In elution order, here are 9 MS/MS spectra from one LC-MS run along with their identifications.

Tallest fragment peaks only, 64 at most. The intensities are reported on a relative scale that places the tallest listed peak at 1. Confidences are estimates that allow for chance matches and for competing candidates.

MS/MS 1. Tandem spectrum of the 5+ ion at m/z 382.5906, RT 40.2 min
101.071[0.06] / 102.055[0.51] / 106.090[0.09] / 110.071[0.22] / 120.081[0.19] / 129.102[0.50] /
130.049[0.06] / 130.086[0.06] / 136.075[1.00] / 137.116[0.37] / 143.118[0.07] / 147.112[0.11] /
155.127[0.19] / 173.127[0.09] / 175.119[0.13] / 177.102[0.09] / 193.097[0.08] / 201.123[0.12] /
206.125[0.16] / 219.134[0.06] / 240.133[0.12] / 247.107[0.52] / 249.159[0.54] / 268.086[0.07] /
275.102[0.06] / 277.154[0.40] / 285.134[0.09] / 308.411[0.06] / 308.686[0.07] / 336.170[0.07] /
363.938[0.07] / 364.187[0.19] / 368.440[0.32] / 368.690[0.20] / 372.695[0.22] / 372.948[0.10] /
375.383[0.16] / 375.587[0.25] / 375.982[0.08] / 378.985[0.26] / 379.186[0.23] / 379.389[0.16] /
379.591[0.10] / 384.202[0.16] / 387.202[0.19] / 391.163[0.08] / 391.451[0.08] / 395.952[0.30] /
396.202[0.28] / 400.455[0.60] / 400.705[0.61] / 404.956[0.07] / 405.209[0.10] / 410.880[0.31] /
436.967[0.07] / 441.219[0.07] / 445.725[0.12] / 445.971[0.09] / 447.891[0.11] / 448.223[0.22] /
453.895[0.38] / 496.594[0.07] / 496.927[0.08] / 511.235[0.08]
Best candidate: EYEKEAEREEERRR
Confidence: highly likely, 90%
Runners-up: none
Mass error: +4.2 ppm | Protein match: RNA-binding protein 25 (RBM25, P49756) | Order taken from the database: E1-E3, E7-E10, E11-R13
Fragment annotation: 102.06 (a1+); 136.08 (imm. Y); 175.12 (y1+); 206.13 (y4+++); 275.10 (b2-H2O+); 308.69 (y4++); 378.99 (p-H2O^5); 379.19 (p-NH3^5); 379.39 (p-NH3^5 isotope); 379.59 (p-NH3^5 2nd isotope); 387.20 (y8+++); 410.88 (y9+++); 453.90 (y10+++); 496.59 (y11+++); 496.93 (y11+++ isotope)

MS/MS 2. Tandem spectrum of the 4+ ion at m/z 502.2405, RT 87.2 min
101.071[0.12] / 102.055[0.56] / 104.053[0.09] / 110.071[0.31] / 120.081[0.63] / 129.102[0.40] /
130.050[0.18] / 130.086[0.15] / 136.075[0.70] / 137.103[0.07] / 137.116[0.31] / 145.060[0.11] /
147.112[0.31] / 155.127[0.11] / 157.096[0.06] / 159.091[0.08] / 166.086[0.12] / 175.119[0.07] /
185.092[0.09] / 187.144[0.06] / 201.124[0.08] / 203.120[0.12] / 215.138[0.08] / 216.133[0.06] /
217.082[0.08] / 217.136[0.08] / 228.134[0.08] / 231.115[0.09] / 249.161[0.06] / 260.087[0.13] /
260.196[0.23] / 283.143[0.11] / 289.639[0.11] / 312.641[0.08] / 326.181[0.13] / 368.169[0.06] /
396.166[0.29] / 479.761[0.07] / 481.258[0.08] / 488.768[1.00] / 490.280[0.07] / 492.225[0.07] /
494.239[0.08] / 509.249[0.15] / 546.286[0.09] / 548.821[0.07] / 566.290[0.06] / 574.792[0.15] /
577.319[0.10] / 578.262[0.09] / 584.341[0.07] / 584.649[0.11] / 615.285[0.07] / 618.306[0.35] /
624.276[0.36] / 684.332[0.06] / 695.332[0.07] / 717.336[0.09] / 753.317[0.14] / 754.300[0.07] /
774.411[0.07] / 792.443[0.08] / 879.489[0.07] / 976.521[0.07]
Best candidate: EFHLN[+0.9840]ESGDPSSKSTEIK
Confidence: almost certain, 99%
Runners-up: none
Mass error: +2.6 ppm | Protein match: Protein SET (SET, Q01105) | Order taken from the database: E1-E6, P10-S11, S12-K13, T15-E16
Fragment annotation: 102.06 (a1+); 110.07 (imm. H); 120.08 (imm. F); 129.10 (y1-H2O+); 130.09 (y1-NH3+); 145.06 (internal SG); 147.11 (y1+); 157.10 (internal PS-CO); 185.09 (internal PS); 216.13 (internal SK); 217.08 (internal ES); 260.09 (internal SGD); 260.20 (y2+); 312.64 (b5-H2O++); 326.18 (y9+++); 396.17 (b3-H2O+); 479.76 (y9-H2O++); 488.77 (y9++); 490.28 (y4+); 509.25 (b4-H2O+); 546.29 (y10++); 574.79 (y11++); 577.32 (y5+); 618.31 (y12++); 624.28 (b5-H2O+); 753.32 (b6-H2O+); 754.30 (b6-NH3+); 792.44 (y7+); 976.52 (y9+)

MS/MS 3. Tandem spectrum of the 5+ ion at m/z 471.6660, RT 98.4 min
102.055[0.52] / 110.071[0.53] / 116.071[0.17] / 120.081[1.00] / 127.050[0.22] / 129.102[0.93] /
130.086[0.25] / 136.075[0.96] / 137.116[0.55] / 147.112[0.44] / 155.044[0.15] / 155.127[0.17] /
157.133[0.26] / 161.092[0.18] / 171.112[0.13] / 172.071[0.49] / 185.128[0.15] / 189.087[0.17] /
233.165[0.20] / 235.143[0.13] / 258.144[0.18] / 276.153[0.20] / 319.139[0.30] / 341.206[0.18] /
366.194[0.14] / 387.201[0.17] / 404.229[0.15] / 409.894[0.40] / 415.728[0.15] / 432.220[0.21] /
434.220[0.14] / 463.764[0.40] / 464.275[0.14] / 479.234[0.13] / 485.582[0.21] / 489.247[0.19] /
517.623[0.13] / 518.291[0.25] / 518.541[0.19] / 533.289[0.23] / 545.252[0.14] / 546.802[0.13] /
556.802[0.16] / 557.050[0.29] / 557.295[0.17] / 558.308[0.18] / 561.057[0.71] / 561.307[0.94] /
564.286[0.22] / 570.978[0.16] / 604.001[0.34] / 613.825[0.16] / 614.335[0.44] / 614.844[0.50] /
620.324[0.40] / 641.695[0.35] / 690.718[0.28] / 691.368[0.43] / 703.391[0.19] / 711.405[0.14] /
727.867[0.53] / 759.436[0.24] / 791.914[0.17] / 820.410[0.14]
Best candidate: IGNFIVKKPMVLGHEASGTVEK
Confidence: almost certain, 99%
Runners-up: none
Mass error: +4.6 ppm | Protein match: Sorbitol dehydrogenase (SORD, Q00796) | Order taken from the database: I1-G2, P9-M10, L12-G13, G18-V20
Fragment annotation: 102.06 (imm. E); 110.07 (imm. H); 120.08 (imm. F); 129.10 (y1-H2O+); 130.09 (y1-NH3+); 147.11 (y1+); 171.11 (b2+); 258.14 (y2-H2O+); 276.15 (y2+); 319.14 (internal GNF); 404.23 (a4+); 432.22 (b4+); 479.23 (y9++); 485.58 (y14+++); 533.29 (y5+); 564.29 (y11++); 570.98 (y16+++); 604.00 (y17+++); 613.83 (y12++); 620.32 (y6+); 641.70 (y18+++); 690.72 (y19+++); 691.37 (y7+); 727.87 (y14++); 759.44 (b14-NH3++); 791.91 (y15++); 820.41 (y8+)

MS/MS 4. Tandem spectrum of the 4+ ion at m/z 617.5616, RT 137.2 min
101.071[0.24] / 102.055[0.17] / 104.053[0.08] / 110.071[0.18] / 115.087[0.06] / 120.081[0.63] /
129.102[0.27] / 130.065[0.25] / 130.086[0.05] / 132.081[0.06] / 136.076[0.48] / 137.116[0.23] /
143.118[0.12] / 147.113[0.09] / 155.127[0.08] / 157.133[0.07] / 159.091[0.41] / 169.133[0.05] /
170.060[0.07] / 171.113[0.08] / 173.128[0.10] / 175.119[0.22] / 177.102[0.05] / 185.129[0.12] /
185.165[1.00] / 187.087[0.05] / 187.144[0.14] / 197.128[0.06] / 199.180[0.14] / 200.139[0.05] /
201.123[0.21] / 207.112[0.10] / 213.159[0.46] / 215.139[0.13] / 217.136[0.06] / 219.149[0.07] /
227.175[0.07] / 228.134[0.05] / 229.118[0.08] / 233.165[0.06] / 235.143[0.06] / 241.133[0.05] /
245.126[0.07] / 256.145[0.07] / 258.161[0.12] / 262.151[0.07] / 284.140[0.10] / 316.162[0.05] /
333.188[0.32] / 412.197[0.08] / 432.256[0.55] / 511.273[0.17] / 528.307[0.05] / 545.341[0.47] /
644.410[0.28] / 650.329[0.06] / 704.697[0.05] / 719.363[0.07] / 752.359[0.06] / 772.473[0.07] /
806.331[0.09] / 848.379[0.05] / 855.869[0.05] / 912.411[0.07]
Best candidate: IVGGWEC[+57.0215]EKHSQ[+0.9840]PWQVLVASR
Confidence: highly likely, 85%
Runners-up: none
Mass error: +2.4 ppm | Protein match: Prostate-specific antigen (KLK3, P07288) | Order taken from the database: I1-V2, G3-Q12, P13-W14
Fragment annotation: 101.07 (imm. Q); 102.06 (imm. E); 110.07 (imm. H); 143.12 (internal VA-CO); 159.09 (imm. W); 171.11 (internal VA); 175.12 (y1+); 185.17 (a2+); 200.14 (internal QV-CO); 213.16 (b2+); 228.13 (internal QV); 245.13 (y2-NH3+); 256.15 (internal PW-CO); 262.15 (y2+); 284.14 (internal PW); 316.16 (y3-NH3+); 333.19 (y3+); 412.20 (internal PWQ); 432.26 (y4+); 528.31 (y9++); 545.34 (y5+); 644.41 (y6+); 752.36 (y19+++); 772.47 (y7+); 848.38 (b14++); 912.41 (b15++)

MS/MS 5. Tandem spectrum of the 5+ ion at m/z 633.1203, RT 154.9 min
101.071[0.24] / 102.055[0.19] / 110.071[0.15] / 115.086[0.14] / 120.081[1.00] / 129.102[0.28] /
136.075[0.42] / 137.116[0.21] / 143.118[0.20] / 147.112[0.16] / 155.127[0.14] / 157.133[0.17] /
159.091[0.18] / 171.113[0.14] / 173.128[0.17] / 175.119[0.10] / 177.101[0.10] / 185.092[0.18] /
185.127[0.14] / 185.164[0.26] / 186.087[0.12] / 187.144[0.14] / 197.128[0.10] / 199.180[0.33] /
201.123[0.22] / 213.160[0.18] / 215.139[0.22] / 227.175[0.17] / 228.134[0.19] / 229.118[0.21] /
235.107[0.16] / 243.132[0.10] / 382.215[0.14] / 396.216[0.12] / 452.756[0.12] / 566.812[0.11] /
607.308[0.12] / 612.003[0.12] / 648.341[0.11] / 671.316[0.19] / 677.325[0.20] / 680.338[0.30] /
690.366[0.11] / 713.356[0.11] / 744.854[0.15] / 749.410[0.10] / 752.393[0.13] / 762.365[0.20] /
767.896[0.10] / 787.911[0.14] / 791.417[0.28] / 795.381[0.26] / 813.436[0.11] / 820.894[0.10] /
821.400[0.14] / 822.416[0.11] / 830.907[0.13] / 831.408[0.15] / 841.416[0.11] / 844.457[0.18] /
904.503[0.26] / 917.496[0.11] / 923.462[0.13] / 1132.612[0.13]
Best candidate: FNRYPLIIDPSGQATEFIM[+15.9949]NEYKDRK
Confidence: highly likely, 90%
Runners-up: none
Mass error: -0.0 ppm | Protein match: Cytoplasmic dynein 1 heavy chain 1 (DYNC1H1, Q14204) | Order taken from the database: F1-L6, I8-D9, P10-Q13, F17-R25
Fragment annotation: 101.07 (imm. Q); 102.06 (imm. E); 120.08 (imm. F); 129.10 (y1-H2O+); 136.08 (imm. Y); 147.11 (y1+); 396.22 (b6++); 452.76 (b7++); 566.81 (b9++); 648.34 (y10-CH4SO++); 677.33 (y17+++); 680.34 (y10++); 744.85 (y11++); 791.42 (b6+); 795.38 (y12++); 830.91 (y13++); 831.41 (y13++ isotope); 904.50 (b7+); 1132.61 (b9+)

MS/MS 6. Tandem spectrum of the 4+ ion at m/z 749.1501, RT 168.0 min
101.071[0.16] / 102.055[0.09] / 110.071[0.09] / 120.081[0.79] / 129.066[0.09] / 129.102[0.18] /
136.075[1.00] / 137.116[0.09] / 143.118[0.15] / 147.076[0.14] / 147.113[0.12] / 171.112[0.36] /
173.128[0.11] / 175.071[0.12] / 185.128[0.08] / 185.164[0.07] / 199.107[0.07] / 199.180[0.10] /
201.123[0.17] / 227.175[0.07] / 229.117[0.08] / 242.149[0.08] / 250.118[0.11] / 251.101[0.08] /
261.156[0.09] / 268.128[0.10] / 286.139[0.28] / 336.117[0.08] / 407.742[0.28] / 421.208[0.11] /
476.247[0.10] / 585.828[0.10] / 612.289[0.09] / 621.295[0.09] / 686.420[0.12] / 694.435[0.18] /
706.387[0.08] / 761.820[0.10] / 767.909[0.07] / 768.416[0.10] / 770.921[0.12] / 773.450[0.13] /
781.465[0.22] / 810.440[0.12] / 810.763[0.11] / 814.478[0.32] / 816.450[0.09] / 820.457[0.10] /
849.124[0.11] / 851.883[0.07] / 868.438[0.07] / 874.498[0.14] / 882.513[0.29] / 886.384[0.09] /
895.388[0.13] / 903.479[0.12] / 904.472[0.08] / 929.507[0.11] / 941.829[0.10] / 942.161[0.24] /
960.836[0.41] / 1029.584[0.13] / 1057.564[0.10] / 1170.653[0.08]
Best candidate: IGDYVQQHGGVSLVEQLLQDPKLSQNK
Confidence: almost certain, 99%
Runners-up: none
Mass error: +3.2 ppm | Protein match: Histidine--tRNA ligase, cytoplasmic (HARS1, P12081) | Order taken from the database: V5-S12, E15-L17, P21-L23, S24-Q25
Fragment annotation: 101.07 (imm. Q); 102.06 (imm. E); 110.07 (imm. H); 129.10 (y1-H2O+); 136.08 (imm. Y); 143.12 (a2+); 147.11 (y1+); 171.11 (b2+); 173.13 (internal SL-CO); 199.18 (internal LL-CO); 201.12 (internal SL); 227.18 (internal LL); 229.12 (internal VE); 242.15 (internal QL); 261.16 (y2+); 268.13 (b3-H2O+); 286.14 (b3+); 336.12 (internal GDY); 407.74 (y7++); 476.25 (y4+); 585.83 (y10++); 612.29 (b12-H2O++); 621.30 (b12++); 770.92 (y13++); 814.48 (y7+); 820.46 (y14++); 849.12 (y23+++); 903.48 (y24+++); 929.51 (y8+); 941.83 (y25+++); 942.16 (y25+++ isotope); 960.84 (y26+++); 1057.56 (y9+); 1170.65 (y10+)

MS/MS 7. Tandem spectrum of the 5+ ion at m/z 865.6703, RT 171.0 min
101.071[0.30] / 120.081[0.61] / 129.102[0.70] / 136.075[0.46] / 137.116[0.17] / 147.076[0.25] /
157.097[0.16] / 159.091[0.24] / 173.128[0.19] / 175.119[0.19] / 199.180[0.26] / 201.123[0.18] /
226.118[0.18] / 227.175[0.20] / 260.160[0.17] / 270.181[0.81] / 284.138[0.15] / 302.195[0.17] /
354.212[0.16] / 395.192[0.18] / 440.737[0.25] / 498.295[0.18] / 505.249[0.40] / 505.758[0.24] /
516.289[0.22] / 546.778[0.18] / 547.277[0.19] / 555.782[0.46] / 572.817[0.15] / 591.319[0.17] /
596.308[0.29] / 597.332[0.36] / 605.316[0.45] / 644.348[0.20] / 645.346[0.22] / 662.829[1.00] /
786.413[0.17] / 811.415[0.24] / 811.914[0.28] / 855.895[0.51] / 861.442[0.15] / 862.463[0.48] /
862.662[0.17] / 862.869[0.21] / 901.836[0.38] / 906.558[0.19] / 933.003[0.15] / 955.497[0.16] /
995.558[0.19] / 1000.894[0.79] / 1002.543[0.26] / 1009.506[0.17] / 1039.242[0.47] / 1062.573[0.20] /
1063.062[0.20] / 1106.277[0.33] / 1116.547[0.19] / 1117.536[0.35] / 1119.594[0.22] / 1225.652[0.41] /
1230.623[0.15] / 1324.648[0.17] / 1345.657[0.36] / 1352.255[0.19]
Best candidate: KKNPEPWETVDPTVPQKLITINQQWKPIEELQNVQR
Confidence: highly likely, 90%
Runners-up: none
Mass error: +3.1 ppm | Protein match: Normal mucosa of esophagus-specific gene 1 protein (NMES1, Q9C002) | Order taken from the database: N3-E5, P6-W7, P12-V14, P15-I19, T20-I21, N22-K26, P27-L31, N33-Q35
Fragment annotation: 101.07 (imm. Q); 129.10 (b2++); 159.09 (imm. W); 173.13 (internal TV-CO); 175.12 (y1+); 199.18 (internal LI-CO); 201.12 (internal TV); 226.12 (internal PQ); 227.18 (internal LI); 284.14 (internal PW); 354.21 (b3-NH3+); 440.74 (b7++); 516.29 (y4+); 546.78 (b9-H2O++); 547.28 (b9-H2O++ isotope); 555.78 (b9++); 596.31 (b10-H2O++); 597.33 (b5+); 605.32 (b10++); 644.35 (y5+); 662.83 (b11++); 811.42 (b14++); 811.91 (b14++ isotope); 862.46 (b7-H2O+); 901.84 (y22+++); 955.50 (y15++); 1000.89 (y25+++); 1009.51 (b8+); 1039.24 (y26+++); 1062.57 (y17++); 1225.65 (y10+); 1324.65 (b11+); 1352.26 (y22++)

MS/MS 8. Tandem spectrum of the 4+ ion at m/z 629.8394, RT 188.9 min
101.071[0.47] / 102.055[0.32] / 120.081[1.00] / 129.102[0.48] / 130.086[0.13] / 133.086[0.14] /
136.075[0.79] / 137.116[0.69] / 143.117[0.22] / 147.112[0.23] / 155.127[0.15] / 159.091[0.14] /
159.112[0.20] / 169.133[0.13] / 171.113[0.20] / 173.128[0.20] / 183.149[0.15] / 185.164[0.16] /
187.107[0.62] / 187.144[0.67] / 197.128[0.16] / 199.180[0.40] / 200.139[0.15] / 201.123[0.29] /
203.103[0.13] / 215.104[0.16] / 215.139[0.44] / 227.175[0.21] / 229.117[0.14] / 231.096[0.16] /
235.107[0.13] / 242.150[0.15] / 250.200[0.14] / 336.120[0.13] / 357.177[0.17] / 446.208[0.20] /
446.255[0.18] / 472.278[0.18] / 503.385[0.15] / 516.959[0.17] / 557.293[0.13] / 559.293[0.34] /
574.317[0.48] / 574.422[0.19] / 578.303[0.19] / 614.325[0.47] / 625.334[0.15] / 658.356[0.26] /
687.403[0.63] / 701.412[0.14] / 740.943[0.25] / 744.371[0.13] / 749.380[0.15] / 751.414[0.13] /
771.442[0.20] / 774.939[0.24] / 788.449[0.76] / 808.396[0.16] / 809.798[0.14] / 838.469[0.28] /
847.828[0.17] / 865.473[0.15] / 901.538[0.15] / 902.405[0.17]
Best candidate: LGQM[+15.9949]LVEDIAKEGSQLTLQDLAK
Confidence: almost certain, 99%
Runners-up: none
Mass error: +3.2 ppm | Protein match: Glutathione hydrolase 5 proenzyme (GGT5, P36269) | Order taken from the database: L1-G2, Q3-M4, D8-I9, A10-S14, D20-A22
Fragment annotation: 101.07 (imm. Q); 102.06 (imm. E); 129.10 (y1-H2O+); 130.09 (y1-NH3+); 143.12 (a2+); 147.11 (y1+); 171.11 (b2+); 200.14 (y2-H2O+); 201.12 (y2-NH3+); 357.18 (internal LQD); 446.21 (b4+); 446.26 (y4+); 557.29 (y5-NH3+); 559.29 (b5+); 574.32 (y5+); 625.33 (p-H2O++++); 658.36 (b6+); 687.40 (y6+); 744.37 (b14++); 751.41 (y14++); 788.45 (y7+); 808.40 (b15++); 865.47 (y16++); 901.54 (y8+)

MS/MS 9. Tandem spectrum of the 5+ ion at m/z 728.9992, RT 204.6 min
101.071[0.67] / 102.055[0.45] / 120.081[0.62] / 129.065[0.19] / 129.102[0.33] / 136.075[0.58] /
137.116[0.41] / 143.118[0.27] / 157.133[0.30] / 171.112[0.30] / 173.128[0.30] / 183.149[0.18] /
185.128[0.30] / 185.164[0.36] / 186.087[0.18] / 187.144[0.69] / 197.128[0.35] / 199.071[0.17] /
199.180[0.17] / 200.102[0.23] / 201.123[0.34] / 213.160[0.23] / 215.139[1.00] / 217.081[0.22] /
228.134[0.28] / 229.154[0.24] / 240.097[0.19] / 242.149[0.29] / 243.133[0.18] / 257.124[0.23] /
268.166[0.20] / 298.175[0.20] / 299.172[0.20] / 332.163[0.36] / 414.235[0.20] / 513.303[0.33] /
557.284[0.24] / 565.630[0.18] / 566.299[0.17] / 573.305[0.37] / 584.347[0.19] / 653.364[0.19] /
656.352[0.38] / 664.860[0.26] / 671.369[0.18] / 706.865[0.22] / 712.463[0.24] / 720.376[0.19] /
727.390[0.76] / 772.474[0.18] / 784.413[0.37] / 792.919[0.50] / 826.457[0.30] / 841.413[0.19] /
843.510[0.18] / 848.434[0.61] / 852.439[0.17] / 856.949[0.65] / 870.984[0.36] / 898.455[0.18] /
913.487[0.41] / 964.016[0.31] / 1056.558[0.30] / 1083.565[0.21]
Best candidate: LTAQVASLTSELTTLNATIQQQDQELAGLKQQAK
Confidence: highly likely, 90%
Runners-up: none
Mass error: +7.6 ppm | Protein match: Nuclear mitotic apparatus protein 1 (NUMA1, Q14980) | Order taken from the database: L1-T2, A3-Q4, L8-L15, N16-A17, D23-L26, G28-K34
Fragment annotation: 101.07 (imm. Q); 102.06 (imm. E); 129.07 (internal AG); 129.10 (y1-H2O+); 143.12 (internal VA-CO); 157.13 (internal LA-CO); 171.11 (internal VA); 185.13 (internal LA); 186.09 (internal NA); 187.14 (a2+); 197.13 (b2-H2O+); 199.07 (internal SE-H2O); 200.10 (internal AQ); 201.12 (y2-NH3+); 215.14 (b2+); 217.08 (internal SE); 228.13 (internal QV); 242.15 (internal IQ); 243.13 (internal EL); 257.12 (internal QQ); 268.17 (b3-H2O+); 299.17 (internal AQV); 414.24 (b4+); 513.30 (b5+); 584.35 (b6+); 653.36 (b7-H2O+); 656.35 (y12-NH3++); 664.86 (y12++); 671.37 (b7+); 720.38 (y13-NH3++); 772.47 (y7+); 784.41 (y14-NH3++); 792.92 (y14++); 843.51 (y8+); 848.43 (y15-NH3++); 856.95 (y15++); 913.49 (y16++); 964.02 (y17++); 1056.56 (y19++); 1083.57 (b11-H2O+)

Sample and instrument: Organism: Homo sapiens. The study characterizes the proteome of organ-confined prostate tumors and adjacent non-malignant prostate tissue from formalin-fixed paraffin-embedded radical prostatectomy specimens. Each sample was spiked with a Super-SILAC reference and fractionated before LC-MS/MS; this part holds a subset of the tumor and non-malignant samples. The digest was prepared with trypsin. Fragmentation | HCD.